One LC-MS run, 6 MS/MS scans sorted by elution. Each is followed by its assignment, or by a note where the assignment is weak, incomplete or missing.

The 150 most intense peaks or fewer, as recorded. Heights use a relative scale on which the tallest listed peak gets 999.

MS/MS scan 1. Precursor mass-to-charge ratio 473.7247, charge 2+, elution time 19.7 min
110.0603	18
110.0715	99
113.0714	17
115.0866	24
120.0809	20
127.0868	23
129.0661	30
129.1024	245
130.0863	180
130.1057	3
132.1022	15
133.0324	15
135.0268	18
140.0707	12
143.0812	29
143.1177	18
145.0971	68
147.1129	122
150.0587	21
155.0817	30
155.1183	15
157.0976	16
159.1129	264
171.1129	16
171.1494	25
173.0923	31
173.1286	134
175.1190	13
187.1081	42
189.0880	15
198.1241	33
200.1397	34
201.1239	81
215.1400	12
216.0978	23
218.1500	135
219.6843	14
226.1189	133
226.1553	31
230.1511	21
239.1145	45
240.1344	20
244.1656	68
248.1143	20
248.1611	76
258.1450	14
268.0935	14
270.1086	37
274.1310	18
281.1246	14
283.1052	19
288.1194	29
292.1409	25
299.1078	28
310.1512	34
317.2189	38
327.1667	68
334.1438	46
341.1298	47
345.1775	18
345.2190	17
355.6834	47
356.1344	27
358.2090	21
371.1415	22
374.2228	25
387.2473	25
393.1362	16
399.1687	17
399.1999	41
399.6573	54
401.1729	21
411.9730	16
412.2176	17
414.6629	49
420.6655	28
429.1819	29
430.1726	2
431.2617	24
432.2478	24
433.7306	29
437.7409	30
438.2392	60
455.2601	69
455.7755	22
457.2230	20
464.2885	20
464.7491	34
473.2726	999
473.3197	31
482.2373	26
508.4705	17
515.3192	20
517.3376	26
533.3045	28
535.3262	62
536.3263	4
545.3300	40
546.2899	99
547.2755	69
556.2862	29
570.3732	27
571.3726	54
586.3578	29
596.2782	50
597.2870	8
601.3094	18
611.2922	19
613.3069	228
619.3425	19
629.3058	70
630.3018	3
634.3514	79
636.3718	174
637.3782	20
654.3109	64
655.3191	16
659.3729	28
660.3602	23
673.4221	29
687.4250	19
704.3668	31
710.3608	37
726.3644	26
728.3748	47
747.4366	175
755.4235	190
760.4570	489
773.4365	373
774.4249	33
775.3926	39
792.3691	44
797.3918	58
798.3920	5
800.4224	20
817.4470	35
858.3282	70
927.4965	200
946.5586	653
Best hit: GPSRTNPSM
Estimated confidence: 0.65
Lower-ranked matches: none found
Precursor neutral mass: 945.435 Da
Marked peaks: y1 = 150.0587, y3 = 334.1438, y7 = 792.3691, b2 = 155.0817, b6 = 613.3069, b7 = 710.3608, b7 2+ = 355.6834, b8 = 797.3918, b8 2+ = 399.1999, y4-H2O = 430.1726, b5-NH3 = 482.2373, b6-NH3 = 596.2782, a2 = 127.0868, b6-NH3 13C = 597.2870, b8 13C = 798.3920
Probably co-isolated: ATHTAFVAK/2 at m/z 473.26, with y1 = 147.1129, b2 = 173.0923, y2 = 218.1500, b3 = 310.1512, y3 = 317.2189, y4 = 464.2885, y5 = 535.3262, b6 = 629.3058, y6 = 636.3718, b7 = 728.3748, y7 = 773.4365

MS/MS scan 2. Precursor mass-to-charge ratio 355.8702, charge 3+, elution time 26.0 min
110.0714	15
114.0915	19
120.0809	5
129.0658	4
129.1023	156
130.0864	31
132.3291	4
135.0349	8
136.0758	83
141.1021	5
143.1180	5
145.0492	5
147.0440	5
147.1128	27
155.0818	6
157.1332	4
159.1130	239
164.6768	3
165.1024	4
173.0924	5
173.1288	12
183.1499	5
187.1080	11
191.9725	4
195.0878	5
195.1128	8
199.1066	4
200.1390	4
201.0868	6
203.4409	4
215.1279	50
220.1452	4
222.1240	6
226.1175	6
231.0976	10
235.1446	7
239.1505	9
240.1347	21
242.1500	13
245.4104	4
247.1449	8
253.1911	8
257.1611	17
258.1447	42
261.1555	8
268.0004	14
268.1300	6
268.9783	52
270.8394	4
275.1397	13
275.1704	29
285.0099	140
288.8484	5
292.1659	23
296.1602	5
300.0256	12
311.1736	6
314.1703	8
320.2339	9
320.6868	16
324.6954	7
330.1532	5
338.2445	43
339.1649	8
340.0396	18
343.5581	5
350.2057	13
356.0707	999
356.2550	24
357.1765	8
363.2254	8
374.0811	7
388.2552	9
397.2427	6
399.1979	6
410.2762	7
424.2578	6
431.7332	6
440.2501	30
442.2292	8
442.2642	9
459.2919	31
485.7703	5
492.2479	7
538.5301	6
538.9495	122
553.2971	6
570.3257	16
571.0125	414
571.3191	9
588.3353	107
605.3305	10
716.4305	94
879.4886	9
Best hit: SVYKEAIQK
Estimated confidence: 0.99
Lower-ranked matches: none found
Elemental formula: C48H80N12O15
Error: +2.0 ppm
Precursor neutral mass: 1064.589 Da
Marked peaks: y1 = 147.1128, y2 = 275.1704, y3 = 388.2552, y4 = 459.2919, y5 = 588.3353, y6 = 716.4305, y7 = 879.4886, y7 2+ = 440.2501, b2 = 187.1080, y1-H2O = 129.1023, y1-NH3 = 130.0864, y2-H2O = 257.1611, y2-NH3 = 258.1447, y4-NH3 = 442.2642, y5-H2O = 570.3257, y6-NH3 2+ = 350.2057, y7-NH3 2+ = 431.7332, a2 = 159.1130, int. EAI-H2O = 296.1602, int. EAI = 314.1703, int. EAIQ = 442.2292, int. YKEA = 492.2479, imm. Y = 136.0758

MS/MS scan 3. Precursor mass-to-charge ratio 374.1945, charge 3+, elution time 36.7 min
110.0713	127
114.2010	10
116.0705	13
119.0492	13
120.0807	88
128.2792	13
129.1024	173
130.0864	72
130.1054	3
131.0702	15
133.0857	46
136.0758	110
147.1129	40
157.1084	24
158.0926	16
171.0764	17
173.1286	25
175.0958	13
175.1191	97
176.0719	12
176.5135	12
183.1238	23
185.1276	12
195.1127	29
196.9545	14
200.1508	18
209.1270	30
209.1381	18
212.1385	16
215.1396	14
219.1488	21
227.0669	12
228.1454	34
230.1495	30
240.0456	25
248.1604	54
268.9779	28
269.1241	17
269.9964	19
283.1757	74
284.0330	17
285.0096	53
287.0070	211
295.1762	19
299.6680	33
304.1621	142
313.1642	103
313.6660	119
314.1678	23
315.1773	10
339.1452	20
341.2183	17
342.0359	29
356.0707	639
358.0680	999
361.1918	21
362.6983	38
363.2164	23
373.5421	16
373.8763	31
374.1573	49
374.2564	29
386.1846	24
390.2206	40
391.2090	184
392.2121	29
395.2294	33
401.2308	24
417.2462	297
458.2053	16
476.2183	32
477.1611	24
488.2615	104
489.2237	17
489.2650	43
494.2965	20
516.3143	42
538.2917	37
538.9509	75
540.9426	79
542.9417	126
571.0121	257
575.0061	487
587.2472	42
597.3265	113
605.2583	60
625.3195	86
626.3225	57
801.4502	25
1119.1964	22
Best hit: KTMDEVIER
Estimated confidence: 0.90
Lower-ranked matches: none found
Elemental formula: C46H81N13O17S
Error: +2.0 ppm
Precursor neutral mass: 1119.562 Da
Marked peaks: y1 = 175.1191, y2 = 304.1621, y3 = 417.2462, y3 2+ = 209.1270, y4 = 516.3143, b2 = 230.1495, b3 = 361.1918, b4 = 476.2183, b5 = 605.2583, y1-H2O = 157.1084, y1-NH3 = 158.0926, b2-H2O = 212.1385, b4-H2O = 458.2053, b5-H2O = 587.2472
Probably co-isolated: RAYPHVFTK/3 at m/z 373.54, with y1 = 147.1129, b2 = 228.1454, y2 = 248.1604, b3 = 391.2090, y3 = 395.2294, b4 = 488.2615, y4 = 494.2965, b5 = 625.3195

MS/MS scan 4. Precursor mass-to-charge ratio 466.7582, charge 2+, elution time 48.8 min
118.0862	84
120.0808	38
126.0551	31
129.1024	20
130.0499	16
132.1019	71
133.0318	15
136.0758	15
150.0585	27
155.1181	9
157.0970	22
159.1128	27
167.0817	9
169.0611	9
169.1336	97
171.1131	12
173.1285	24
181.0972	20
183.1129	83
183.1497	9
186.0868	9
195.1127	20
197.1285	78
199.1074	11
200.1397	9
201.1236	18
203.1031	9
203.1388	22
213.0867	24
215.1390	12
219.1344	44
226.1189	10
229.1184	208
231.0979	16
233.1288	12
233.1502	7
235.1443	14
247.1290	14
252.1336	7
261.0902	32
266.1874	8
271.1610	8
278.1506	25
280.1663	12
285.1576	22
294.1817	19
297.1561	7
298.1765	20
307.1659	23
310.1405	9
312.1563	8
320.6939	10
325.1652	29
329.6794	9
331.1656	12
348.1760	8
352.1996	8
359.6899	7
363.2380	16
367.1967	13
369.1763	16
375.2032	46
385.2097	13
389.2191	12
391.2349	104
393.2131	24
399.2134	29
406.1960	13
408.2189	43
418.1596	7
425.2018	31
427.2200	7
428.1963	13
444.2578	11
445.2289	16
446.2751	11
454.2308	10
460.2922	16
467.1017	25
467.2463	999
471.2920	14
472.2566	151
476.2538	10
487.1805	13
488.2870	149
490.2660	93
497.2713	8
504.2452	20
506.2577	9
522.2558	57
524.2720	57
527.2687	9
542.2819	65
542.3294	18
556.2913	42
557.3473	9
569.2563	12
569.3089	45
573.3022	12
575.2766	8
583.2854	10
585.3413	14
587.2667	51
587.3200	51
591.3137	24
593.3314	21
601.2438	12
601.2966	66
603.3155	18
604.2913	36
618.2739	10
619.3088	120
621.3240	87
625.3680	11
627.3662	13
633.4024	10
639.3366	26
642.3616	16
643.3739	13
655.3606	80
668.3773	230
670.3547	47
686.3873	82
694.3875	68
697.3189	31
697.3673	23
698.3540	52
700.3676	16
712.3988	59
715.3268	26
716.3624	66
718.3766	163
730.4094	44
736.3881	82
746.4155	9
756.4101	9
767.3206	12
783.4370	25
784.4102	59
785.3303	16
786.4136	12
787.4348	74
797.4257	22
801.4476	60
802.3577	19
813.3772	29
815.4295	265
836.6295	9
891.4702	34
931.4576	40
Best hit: VPPPPPTEV
Estimated confidence: 0.85
Lower-ranked matches: PVPPPPTEV - 0.15
Elemental formula: C44H69N9O13
Error: +0.4 ppm
Precursor neutral mass: 931.502 Da
Marked peaks for the first candidate: y1 = 118.0862, y2 = 247.1290, y3 = 348.1760, y4 = 445.2289, y5 = 542.2819, y6 = 639.3366, y7 = 736.3881, b2 = 197.1285, b3 = 294.1817, b4 = 391.2349, b5 = 488.2870, b6 = 585.3413, b7 = 686.3873, b8 = 815.4295, y2-H2O = 229.1184, y4-H2O = 427.2200, y5-H2O = 524.2720, y6-H2O = 621.3240, y7-H2O = 718.3766, b7-H2O = 668.3773, b8-H2O = 797.4257, a2 = 169.1336, a3 = 266.1874, a4 = 363.2380, a5 = 460.2922, a6 = 557.3473, a8 = 787.4348, int. PT-CO = 171.1131, int. PT-H2O = 181.0972, int. PP = 195.1127, int. PT = 199.1074, int. TE-CO = 203.1031, int. TE-H2O = 213.0867, int. TE = 231.0979, int. PPPP = 389.2191, int. PPPT = 393.2131, int. PPTE = 425.2018, int. PPPPT = 490.2660, int. PPPTE = 522.2558, int. PPPPPT = 587.3200, int. PPPPTE = 619.3088

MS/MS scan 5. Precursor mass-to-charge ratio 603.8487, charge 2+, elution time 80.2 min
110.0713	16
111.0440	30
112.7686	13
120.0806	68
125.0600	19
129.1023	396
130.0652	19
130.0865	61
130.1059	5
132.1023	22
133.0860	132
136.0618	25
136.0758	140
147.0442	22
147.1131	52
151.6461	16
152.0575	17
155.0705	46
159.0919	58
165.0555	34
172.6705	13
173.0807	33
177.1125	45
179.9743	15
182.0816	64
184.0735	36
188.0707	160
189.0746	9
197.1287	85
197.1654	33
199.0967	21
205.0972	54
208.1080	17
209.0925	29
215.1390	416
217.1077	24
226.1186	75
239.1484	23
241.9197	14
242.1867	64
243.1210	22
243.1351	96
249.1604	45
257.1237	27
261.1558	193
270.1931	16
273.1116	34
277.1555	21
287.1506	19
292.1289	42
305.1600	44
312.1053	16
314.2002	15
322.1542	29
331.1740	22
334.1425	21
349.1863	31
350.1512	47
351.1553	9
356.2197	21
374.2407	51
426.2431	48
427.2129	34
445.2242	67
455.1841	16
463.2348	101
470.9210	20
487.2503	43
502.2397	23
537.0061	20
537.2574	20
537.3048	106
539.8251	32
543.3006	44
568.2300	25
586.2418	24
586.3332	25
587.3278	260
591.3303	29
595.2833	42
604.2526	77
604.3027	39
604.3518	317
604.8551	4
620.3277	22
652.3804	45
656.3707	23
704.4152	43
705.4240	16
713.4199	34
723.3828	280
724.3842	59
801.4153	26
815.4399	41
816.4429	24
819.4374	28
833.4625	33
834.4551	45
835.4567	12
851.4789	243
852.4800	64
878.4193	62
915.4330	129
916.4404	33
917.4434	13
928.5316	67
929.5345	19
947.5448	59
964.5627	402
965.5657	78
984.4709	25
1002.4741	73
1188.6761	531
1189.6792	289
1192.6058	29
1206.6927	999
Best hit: EILKWYLNK
Estimated confidence: 0.99
Lower-ranked matches: none found
Elemental formula: C59H91N13O14
Error: +1.7 ppm
Precursor neutral mass: 1205.683 Da
Marked peaks: y1 = 147.1131, y2 = 261.1558, y3 = 374.2407, y4 = 537.3048, y5 = 723.3828, y6 = 851.4789, y6 2+ = 426.2431, y7 = 964.5627, b2 = 243.1351, b3 = 356.2197, b6 = 833.4625, y1-H2O = 129.1023, y1-NH3 = 130.0865, y6-NH3 = 834.4551, y7-NH3 = 947.5448, b5-H2O = 652.3804, b6-H2O = 815.4399, b7-H2O = 928.5316, a2 = 215.1390, prec = 1206.6927, int. WYL = 463.2348, int. LKWY = 591.3303, imm. Y = 136.0758, imm. W = 159.0919, y1-H2O 13C = 130.1059, y5 13C = 724.3842, b6-H2O 13C = 816.4429, y6-NH3 13C = 835.4567, y6 13C = 852.4800, b7-H2O 13C = 929.5345, y7 13C = 965.5657

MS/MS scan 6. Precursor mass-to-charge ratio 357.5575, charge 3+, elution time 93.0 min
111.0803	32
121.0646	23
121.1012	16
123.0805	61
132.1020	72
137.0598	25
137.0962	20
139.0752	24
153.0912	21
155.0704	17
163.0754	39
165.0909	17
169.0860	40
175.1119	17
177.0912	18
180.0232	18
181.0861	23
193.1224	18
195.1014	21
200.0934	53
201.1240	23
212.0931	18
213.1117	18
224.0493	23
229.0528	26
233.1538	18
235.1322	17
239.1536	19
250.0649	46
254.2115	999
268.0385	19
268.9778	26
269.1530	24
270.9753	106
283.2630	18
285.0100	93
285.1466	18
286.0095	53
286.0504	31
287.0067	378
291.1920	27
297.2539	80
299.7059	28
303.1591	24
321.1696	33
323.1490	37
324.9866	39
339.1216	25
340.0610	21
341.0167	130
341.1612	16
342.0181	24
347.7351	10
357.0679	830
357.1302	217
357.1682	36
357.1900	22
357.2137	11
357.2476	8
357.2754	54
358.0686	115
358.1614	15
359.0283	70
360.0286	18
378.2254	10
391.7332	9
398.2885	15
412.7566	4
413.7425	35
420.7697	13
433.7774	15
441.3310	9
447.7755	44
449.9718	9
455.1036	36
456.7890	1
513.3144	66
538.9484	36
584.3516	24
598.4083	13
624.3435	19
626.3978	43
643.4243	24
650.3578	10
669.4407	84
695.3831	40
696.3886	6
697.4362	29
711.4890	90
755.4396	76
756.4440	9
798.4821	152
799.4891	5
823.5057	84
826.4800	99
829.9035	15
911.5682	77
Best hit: RLKDLEALL
Estimated confidence: 0.90
Lower-ranked matches: none found
Elemental formula: C48H87N13O14
Error: +1.0 ppm
Precursor neutral mass: 1069.651 Da
Marked peaks: y1 = 132.1020, b3 = 398.2885, b4 = 513.3144, b5 = 626.3978, b6 = 755.4396, b6 2+ = 378.2254, b7 = 826.4800, b7 2+ = 413.7425, a5 = 598.4083, a7 = 798.4821, b6 13C = 756.4440, a7 13C = 799.4891

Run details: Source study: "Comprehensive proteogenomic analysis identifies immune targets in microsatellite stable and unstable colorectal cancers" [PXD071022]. Sample origin: Homo sapiens. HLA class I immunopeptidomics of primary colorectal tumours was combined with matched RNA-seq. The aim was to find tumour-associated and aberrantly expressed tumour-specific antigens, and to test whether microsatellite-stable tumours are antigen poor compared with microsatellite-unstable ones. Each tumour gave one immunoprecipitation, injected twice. Sample details: material: primary tumor tissue (colon); clinical group: gastrointestinal stromal tumor; extract: HLA class I peptides (W6/32 immunoprecipitation). No protease was added before measurement. Recorded on Orbitrap Ascend.